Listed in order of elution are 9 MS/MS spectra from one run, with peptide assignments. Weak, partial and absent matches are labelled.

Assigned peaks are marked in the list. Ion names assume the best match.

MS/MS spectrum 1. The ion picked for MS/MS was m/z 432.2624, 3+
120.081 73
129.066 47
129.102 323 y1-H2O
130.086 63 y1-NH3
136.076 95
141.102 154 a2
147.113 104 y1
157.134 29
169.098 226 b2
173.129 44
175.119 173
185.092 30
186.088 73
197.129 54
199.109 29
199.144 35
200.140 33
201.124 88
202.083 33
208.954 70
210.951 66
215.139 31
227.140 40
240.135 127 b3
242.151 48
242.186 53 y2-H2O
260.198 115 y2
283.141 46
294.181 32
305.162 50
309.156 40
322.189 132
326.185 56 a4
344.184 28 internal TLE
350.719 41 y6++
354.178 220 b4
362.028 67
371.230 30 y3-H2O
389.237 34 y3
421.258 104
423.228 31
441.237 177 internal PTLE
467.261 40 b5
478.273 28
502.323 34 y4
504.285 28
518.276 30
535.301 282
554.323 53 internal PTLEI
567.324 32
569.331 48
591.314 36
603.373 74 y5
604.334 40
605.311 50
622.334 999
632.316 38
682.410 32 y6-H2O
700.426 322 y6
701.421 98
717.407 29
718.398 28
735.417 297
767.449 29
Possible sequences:
  [Delta:H(2)C(2)]-AAANLKPTLEIK [90%]
Calculated mass: 1293.7656 Da; Mass error: -0.2 ppm; Matched intensity: 38%; Measured neutral mass: 1293.765 Da

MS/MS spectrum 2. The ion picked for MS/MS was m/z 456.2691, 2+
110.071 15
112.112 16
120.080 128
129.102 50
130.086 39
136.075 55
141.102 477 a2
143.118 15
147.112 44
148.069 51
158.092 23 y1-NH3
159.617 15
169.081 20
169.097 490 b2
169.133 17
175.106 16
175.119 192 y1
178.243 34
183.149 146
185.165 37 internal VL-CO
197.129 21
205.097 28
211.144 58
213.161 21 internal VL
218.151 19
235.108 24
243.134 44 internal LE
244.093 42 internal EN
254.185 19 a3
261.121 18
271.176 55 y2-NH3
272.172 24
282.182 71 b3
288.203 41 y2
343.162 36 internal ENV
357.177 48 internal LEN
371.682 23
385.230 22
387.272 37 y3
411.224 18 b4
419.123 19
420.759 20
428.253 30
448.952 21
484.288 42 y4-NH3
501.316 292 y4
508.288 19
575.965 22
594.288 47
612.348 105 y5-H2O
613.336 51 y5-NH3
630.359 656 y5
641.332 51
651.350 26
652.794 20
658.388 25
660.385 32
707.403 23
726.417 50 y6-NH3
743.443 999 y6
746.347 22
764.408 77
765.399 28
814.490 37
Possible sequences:
  [Delta:H(2)C(2)]-AALENVLR [85%]
  other [15%]
Calculated mass: 910.5236 Da; Mass error: +0.0 ppm; Matched intensity: 73%; Measured neutral mass: 910.524 Da

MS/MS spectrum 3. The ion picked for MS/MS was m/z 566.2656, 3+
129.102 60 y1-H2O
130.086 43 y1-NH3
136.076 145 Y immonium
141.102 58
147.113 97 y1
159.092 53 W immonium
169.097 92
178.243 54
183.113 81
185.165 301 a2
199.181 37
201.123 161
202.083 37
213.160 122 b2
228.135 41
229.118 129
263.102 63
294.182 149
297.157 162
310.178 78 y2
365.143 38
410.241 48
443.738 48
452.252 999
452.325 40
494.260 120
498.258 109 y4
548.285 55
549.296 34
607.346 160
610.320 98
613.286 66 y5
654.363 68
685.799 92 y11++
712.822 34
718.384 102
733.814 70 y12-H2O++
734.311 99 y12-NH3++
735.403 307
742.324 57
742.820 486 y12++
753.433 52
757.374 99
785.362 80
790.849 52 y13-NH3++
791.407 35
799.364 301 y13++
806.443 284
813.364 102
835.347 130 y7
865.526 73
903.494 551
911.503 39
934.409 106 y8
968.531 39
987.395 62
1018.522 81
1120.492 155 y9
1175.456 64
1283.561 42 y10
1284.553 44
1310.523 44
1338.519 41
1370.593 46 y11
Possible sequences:
  VLNSYWVAEDSTYK with a sodium ion in place of a proton (+21.982 Da); the site is not settled [90%]
Measured neutral mass: 1695.775 Da

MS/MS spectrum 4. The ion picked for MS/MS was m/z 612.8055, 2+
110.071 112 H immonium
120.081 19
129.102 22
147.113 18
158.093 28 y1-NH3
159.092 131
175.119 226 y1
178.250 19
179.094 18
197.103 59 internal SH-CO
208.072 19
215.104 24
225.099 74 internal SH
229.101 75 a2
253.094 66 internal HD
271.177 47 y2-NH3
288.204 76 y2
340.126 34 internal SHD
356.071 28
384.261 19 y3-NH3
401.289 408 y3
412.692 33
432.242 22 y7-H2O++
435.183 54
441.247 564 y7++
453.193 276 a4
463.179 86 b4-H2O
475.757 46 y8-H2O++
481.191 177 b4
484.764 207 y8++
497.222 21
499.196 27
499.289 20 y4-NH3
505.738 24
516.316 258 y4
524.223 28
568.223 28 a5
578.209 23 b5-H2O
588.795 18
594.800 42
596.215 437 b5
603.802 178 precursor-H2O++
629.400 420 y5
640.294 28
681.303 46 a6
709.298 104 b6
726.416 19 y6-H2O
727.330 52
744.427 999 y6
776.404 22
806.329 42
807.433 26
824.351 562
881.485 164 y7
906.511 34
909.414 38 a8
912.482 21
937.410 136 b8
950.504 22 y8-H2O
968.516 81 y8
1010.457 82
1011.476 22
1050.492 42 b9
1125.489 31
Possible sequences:
  C[Pyro-carbamidomethyl]LSHDIDILR [75%]
  other [25%]
Measured neutral mass: 1223.596 Da

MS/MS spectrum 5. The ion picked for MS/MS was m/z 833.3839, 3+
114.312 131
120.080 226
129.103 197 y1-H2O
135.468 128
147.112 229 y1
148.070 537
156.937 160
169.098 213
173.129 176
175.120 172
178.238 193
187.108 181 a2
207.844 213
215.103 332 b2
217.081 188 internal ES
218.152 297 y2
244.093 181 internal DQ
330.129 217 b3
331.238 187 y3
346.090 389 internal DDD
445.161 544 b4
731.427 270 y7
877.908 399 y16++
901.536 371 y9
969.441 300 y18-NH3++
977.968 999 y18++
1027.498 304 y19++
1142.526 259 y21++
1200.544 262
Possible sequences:
  VDDDVSIDESEDQQGLSEAILAK + a sodium ion in place of a proton (+21.982 Da) (site open) [40%]
  other [60%]
Measured neutral mass: 2497.130 Da

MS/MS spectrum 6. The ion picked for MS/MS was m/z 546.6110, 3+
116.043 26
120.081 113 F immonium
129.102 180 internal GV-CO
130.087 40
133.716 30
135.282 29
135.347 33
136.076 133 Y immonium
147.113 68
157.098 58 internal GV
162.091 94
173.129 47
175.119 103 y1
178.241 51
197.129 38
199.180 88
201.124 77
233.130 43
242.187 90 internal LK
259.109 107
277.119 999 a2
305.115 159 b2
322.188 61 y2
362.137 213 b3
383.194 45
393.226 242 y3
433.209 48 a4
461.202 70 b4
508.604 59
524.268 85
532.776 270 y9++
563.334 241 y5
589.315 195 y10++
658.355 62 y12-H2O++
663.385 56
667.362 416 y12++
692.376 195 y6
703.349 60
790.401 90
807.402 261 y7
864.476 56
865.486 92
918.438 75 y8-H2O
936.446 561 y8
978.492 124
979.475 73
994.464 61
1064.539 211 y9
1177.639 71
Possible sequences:
  [Delta:H(2)C(2)]-DYGVLKEDEGIAFR [80%]
  other [20%]
Measured neutral mass: 1636.811 Da

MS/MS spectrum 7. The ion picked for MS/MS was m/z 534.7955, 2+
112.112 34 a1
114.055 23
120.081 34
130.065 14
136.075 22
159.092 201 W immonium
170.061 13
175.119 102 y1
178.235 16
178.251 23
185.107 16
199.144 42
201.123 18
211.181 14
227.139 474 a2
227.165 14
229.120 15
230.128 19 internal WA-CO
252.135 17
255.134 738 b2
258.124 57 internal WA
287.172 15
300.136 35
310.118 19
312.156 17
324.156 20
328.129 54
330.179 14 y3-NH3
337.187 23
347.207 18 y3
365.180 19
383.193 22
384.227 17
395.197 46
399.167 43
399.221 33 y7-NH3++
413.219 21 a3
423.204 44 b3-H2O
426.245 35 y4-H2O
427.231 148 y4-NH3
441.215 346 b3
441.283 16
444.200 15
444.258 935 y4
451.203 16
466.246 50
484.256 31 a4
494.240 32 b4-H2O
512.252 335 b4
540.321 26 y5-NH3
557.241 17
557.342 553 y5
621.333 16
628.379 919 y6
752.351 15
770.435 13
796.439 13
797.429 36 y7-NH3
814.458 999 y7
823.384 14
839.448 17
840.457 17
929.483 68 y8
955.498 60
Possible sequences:
  [Delta:H(2)C(2)]-LDWALPTAR [85%]
  other [15%]
Calculated mass: 1067.5764 Da; Mass error: +0.1 ppm; Matched intensity: 87%; Measured neutral mass: 1067.576 Da

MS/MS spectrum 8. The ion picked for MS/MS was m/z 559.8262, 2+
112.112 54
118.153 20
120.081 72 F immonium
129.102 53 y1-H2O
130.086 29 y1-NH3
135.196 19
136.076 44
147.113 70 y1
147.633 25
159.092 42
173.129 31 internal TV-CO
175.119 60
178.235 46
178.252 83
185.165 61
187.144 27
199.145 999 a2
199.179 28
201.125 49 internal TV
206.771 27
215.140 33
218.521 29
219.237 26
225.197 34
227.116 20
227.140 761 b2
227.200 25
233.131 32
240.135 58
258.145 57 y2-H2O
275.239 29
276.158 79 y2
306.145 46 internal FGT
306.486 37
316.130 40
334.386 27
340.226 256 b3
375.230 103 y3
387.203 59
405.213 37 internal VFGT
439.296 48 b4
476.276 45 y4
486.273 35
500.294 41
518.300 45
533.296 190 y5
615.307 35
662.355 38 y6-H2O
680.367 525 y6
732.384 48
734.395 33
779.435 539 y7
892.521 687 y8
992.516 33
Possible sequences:
  [Delta:H(2)C(2)]-SLLVFGTVEK [80%]
  other [20%]
Measured neutral mass: 1117.638 Da

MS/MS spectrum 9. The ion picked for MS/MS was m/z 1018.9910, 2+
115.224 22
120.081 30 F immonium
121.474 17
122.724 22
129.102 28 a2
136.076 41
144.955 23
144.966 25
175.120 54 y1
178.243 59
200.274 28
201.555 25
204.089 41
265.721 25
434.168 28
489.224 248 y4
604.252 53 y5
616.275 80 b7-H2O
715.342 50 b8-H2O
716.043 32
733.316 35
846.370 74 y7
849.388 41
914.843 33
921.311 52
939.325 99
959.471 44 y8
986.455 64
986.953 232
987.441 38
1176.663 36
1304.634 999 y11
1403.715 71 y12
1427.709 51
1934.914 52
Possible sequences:
  VGGFGDTVPFTLIEN[Deamidated]GC[Carbamidomethyl]PR [90%]
Calculated mass: 2035.9673 Da; Mass error: +0.1 ppm; Matched intensity: 61%; Measured neutral mass: 2035.967 Da

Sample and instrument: Origin (species): Caenorhabditis elegans. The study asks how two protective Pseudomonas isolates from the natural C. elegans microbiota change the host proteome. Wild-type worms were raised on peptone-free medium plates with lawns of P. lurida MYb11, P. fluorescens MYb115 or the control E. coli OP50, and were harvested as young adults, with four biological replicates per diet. The sample: material: whole body; genotype: wild type; treatment: Escherichia coli OP50 (control); time: 12 h post L4 (young adult); medium: peptone-free medium plates. Proteins were proteolysed with trypsin. Mass spectrometer Orbitrap Fusion Lumos, fragmentation HCD.